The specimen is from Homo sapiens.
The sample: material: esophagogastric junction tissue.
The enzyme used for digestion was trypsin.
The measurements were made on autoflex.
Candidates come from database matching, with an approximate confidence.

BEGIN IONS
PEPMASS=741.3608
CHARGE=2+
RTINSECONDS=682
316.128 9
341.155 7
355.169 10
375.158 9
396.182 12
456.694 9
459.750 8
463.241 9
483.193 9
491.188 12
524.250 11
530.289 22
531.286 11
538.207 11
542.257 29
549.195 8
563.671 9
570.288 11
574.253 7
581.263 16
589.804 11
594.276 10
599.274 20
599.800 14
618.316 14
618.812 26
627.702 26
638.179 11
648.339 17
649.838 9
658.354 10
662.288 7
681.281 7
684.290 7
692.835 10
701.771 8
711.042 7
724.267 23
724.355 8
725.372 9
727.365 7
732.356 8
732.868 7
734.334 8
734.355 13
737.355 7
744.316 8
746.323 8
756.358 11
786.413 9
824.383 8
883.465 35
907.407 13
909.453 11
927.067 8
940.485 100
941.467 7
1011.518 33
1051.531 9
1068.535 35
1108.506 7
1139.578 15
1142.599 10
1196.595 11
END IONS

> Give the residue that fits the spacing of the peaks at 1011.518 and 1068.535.
The spacing of 57.017 matches glycine (G), whose residue mass is 57.021.

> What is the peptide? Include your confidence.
{"GEVGAGAGPGAQAGPSAK": "almost certain, 99%"}

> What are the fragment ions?
530.289: y(6) | 658.354: y(7) | 786.413: y(9) | 883.465: y(10) | 940.485: y(11) | 1011.518: y(12) | 1068.535: y(13) | 1139.578: y(14) | 570.288: y(14)++ | 1196.595: y(15) | 648.339: y(16)++ | 542.257: b(7) | 599.274: b(8) | 824.383: b(11) | 1051.531: y(13)-NH3 | 589.804: y(15)-H2O++ | 396.182: b(5)-H2O | 524.250: b(7)-H2O | 581.263: b(8)-H2O | 732.356: precursor-H2O++ | 732.868: precursor-NH3++

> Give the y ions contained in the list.
y6, y7, y9, y10, y11, y12, y13, y14, y15 and y16.